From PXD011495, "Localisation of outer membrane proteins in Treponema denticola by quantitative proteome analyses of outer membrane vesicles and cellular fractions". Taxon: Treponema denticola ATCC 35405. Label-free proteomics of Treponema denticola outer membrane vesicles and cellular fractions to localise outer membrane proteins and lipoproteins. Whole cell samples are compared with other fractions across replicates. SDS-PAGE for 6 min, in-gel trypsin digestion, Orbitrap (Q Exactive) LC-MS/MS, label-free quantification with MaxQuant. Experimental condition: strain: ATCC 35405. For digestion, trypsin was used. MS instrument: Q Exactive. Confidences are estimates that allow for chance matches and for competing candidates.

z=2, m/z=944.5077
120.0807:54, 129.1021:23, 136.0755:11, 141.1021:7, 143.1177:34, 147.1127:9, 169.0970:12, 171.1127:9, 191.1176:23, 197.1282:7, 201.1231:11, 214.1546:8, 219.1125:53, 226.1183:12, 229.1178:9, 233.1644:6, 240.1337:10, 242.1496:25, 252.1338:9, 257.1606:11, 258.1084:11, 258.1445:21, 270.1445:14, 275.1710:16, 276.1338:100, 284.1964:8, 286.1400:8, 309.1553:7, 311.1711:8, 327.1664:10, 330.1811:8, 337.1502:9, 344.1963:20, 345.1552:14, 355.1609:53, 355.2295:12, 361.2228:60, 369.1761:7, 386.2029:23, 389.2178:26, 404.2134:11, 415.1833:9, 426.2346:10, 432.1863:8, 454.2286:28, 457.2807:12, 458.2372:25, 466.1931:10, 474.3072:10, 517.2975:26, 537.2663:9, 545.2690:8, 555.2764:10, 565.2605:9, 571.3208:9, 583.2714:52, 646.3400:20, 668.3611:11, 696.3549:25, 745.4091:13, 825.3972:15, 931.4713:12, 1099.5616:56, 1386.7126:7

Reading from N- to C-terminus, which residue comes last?
The residue is lysine (K).

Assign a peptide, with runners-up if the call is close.
FAGILSSLPAGEVEIEQK
Reliability: high, 99%

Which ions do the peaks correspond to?
120.0807 imm F; 129.1021 y_1-H2O; 141.1021 int(PA-CO); 143.1177 int(GI-CO); 147.1127 y_1; 169.0970 int(PA); 171.1127 int(GI); 191.1176 a_2; 201.1231 int(LS); 219.1125 b_2; 226.1183 int(PAG); 229.1178 int(EV); 242.1496 int(AGI); 257.1606 y_2-H2O; 258.1084 int(EQ); 258.1445 y_2-NH3; 275.1710 y_2; 276.1338 b_3; 284.1964 int(GIL); 286.1400 int(GEV); 355.1609 int(PAGE); 361.2228 a_4; 386.2029 y_3-H2O; 389.2178 b_4; 404.2134 y_3; 415.1833 int(GEVE); 454.2286 int(PAGEV); 517.2975 y_4; 571.3208 b_6-H2O; 583.2714 int(PAGEVE); 646.3400 y_5; 745.4091 y_6; 931.4713 y_8; 1099.5616 y_10; 1386.7126 y_13

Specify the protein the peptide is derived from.
Beta sliding clamp (dnaN, Q73R60), residues 74 to 91.